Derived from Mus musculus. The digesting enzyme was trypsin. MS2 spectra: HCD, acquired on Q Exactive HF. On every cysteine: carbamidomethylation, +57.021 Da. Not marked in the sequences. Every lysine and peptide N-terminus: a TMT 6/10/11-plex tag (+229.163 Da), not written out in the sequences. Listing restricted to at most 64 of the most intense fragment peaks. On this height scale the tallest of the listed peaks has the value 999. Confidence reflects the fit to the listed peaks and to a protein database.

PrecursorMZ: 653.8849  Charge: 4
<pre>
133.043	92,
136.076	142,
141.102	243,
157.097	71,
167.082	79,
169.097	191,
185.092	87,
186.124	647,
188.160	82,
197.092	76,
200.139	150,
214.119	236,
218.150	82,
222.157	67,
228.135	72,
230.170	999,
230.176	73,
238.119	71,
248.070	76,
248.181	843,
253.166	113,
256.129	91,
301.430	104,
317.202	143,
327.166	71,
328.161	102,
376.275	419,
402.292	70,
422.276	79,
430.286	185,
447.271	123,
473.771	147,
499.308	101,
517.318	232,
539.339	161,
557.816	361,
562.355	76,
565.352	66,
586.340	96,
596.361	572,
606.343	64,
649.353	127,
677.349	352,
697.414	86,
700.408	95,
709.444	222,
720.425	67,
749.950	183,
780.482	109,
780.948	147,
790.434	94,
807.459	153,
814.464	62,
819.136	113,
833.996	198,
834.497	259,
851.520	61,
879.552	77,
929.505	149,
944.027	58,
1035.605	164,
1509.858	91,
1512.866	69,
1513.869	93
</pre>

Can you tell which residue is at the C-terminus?
Lysine, symbol K.

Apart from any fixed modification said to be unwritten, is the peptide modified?
Nope.

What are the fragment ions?
133.043 (imm C(cam)), 136.076 (imm Y), 141.102 (internal PA-CO), 157.097 (internal PS-CO), 167.082 (internal PS-H2O), 169.097 (internal PA), 185.092 (internal PS), 230.170 (tag ion), 238.119 (internal PSA-H2O), 248.070 (internal SC), 256.129 (internal PSA), 317.202 (b1), 327.166 (internal PSAA), 376.275 (y1), 402.292 (a2), 430.286 (b2), 473.771 (b6++), 499.308 (b3-H2O), 517.318 (b3), 539.339 (y2), 557.816 (b8++), 596.361 (y3), 606.343 (b9++), 649.353 (a4), 677.349 (b4), 709.444 (y4), 749.950 (y12++), 780.482 (y5), 780.948 (b12-NH3++), 790.434 (b5), 833.996 (y14++), 834.497 (y6-NH3), 851.520 (y6), 929.505 (b6-NH3), 944.027 (b16-NH3++), 1035.605 (y8)

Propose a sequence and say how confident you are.
SLSCLRPAPPLRPSAALGYK (very strong)

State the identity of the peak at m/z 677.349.
The signal at m/z 677.349 corresponds to b4, namely the first 4 residues (SLSC), charge 1+.